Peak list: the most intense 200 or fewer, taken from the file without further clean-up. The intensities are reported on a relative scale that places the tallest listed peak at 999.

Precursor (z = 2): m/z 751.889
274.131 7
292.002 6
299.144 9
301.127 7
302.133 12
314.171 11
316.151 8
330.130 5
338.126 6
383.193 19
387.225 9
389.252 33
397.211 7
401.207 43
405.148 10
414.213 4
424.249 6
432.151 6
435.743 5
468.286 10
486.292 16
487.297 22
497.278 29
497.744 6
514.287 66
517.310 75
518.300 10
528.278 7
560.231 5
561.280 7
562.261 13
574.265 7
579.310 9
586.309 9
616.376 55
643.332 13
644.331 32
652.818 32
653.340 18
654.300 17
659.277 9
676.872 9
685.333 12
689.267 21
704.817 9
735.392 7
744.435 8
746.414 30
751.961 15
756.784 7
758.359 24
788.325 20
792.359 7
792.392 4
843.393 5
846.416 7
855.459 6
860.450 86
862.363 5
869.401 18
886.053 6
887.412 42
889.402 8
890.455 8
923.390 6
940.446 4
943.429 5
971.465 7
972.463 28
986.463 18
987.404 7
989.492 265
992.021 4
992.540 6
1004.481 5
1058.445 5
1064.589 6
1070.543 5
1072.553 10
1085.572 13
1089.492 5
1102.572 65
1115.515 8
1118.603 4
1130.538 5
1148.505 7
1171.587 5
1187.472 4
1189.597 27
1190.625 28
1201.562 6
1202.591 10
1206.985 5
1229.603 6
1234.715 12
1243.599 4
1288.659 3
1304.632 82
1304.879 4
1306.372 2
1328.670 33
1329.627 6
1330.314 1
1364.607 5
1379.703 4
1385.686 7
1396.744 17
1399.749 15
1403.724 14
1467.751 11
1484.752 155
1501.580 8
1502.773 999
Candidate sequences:
1. VVDSIEDEVQK[+86.0368]R | high, 90%
Formula: C63H107N17O25; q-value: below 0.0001; Precursor neutral mass: 1501.763 Da
Fragment matches: 302.133 internal-VDS, 314.171 b3, 316.151 internal-DSI, 383.193 b4-18, 389.252 y2, 401.207 b4, 486.292 a5, 514.287 b5, 517.310 y3, 586.309 y9-18^2+, 616.376 y4, 643.332 b6, 652.818 y10^2+, 758.359 b7, 860.450 y6, 869.401 b8-18, 887.412 b8, 971.465 y7-18, 972.463 y7-17, 986.463 b9, 989.492 y7, 1102.572 y8, 1171.587 y9-18, 1189.597 y9, 1304.632 y10, 1328.670 b11, 1385.686 y11-18, 1403.724 y11, 1502.773 precursor

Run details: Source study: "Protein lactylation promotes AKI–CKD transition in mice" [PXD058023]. Species: Mus musculus. Conditions of this sample: material: kidney. Proteolytic enzyme: trypsin. Instrument = timsTOF Pro. Fragment peaks have been charge-reduced to 1+ wherever their charge could be determined.